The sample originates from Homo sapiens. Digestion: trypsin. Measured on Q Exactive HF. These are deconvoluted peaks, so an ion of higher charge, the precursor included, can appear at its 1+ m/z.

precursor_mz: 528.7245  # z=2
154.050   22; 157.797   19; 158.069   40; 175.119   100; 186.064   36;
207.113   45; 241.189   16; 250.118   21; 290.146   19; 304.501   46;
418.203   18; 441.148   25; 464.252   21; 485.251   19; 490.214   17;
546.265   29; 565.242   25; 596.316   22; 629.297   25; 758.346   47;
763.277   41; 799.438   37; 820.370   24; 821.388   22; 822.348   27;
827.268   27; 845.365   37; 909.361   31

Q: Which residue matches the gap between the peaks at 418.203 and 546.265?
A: The residue matching the gap of 128.062 is glutamine (Q), residue mass 128.059.

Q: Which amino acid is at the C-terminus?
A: R = arginine.

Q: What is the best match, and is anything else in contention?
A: FSEM(+15.99)QNER
P(correct): 99%

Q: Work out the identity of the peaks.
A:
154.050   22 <?>; 157.797   19 <?>; 158.069   40 <?>; 175.119   100 <y1>; 186.064   36 <?>;
207.113   45 <a2>; 241.189   16 <?>; 250.118   21 <?>; 290.146   19 <?>; 304.501   46 <?>;
418.203   18 <y3>; 441.148   25 <?>; 464.252   21 <?>; 485.251   19 <?>; 490.214   17 <?>;
546.265   29 <y4>; 565.242   25 <?>; 596.316   22 <?>; 629.297   25 <y5-CH4SO>; 758.346   47 <y6-CH4SO>;
763.277   41 <?>; 799.438   37 <?>; 820.370   24 <?>; 821.388   22 <?>; 822.348   27 <y6>;
827.268   27 <?>; 845.365   37 <?>; 909.361   31 <y7>

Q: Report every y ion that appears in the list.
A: y1, y3, y4, y6 and y7.

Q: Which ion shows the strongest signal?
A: The peak at m/z 175.119 is assigned to y1, which represents the last residue (R), charge 1+.

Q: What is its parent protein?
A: Poly(A) RNA polymerase, mitochondrial (MTPAP, Q9NVV4), residues 63 to 70.